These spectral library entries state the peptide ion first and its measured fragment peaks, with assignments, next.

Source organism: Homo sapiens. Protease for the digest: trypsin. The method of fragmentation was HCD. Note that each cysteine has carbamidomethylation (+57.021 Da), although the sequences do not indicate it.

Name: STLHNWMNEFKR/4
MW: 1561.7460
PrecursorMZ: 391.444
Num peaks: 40
56.05 6
60.04 42 a1
70.07 19
72.08 43
74.06 8 immonium T
84.04 12 immonium E-18
84.08 8 immonium K-17
86.10 100 immonium L/I
87.06 10 immonium N
90.09 7
98.06 7
102.05 9 immonium E
104.05 19 immonium M
110.07 29 immonium H
113.07 6
116.07 23
120.08 44 immonium F
129.10 9
130.06 8
133.13 12
136.08 8
137.12 7
143.08 8
149.02 18
159.09 9 immonium W
161.09 11 a2
175.12 13 y1
185.16 8
187.14 12
197.13 4
201.12 17
251.15 7 int. LH
281.16 4 y4-18(2+)
303.21 7 y2
421.20 8 y9(3+)
450.28 8 y3
530.79 4
579.32 7 y4
693.36 11 y5
722.41 7
Confidence in the match: 99%

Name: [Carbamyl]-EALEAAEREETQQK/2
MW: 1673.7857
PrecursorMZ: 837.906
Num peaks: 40
129.10 8 y1-18
130.09 7 y1-17
147.11 8 y1
173.06 19 b1
185.13 7 int. AL
244.09 54 b2
257.16 6 y2-18
258.15 18 y2-17
275.17 10 y2
357.18 27 b3
486.22 8 b4
497.00 6
504.28 9 y4
541.42 5
557.26 7 b5
595.30 6 y10(2+)
603.97 5
643.37 6
660.33 8
678.94 9
751.88 29 y13(2+)
807.40 8
816.40 58
820.38 9
829.39 100 p-17(2+)
842.40 6
918.47 7 y7
972.45 9
990.32 7
1044.49 6
1047.51 6 y8
1118.54 10 y9
1133.31 5
1171.53 18 b10
1172.54 22 y10-17
1189.59 23 y10
1272.57 9 b11
1318.63 9 y11
1400.62 9 b12
1529.68 19
Confidence in the match: 99%